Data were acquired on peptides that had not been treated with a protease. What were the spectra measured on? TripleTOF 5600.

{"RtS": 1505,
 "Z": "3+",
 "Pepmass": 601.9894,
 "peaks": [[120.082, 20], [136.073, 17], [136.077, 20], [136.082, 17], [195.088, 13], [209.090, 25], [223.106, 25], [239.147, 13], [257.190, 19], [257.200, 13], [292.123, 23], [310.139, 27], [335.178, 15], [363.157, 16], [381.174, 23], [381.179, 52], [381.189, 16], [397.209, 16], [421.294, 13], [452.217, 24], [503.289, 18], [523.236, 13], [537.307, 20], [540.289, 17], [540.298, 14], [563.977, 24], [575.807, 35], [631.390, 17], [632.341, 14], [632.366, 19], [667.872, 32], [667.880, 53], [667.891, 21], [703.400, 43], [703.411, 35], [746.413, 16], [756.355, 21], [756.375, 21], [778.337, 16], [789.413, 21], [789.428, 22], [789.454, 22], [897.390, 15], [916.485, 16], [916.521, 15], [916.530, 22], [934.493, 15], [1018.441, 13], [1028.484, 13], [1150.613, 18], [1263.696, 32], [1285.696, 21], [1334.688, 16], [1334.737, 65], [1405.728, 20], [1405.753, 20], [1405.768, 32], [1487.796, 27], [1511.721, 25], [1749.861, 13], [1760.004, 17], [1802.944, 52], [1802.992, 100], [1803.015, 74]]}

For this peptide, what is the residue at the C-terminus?
E = glutamate.

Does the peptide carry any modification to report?
None.

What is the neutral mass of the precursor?
From (m/z − 1.00728) × 3 we get 1802.946 Da.

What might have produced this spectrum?
EPTAAAIAYGLDKKVGAE
How sure: confident, 99%
Runners-up: nothing close

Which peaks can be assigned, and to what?
1334.74 y13; 381.18 b4-H2O; 703.40 y14++; 575.81 y11++; 1405.77 y14; 667.87 y13++; 1263.70 y12; 310.14 b3-H2O; 209.09 b2-H2O; 452.22 b5-H2O; 789.43 y16++; 136.08 imm. Y; 503.29 y5; 1150.61 y11; 540.29 y10++; 746.41 y7; 916.52 y9; 632.34 y12++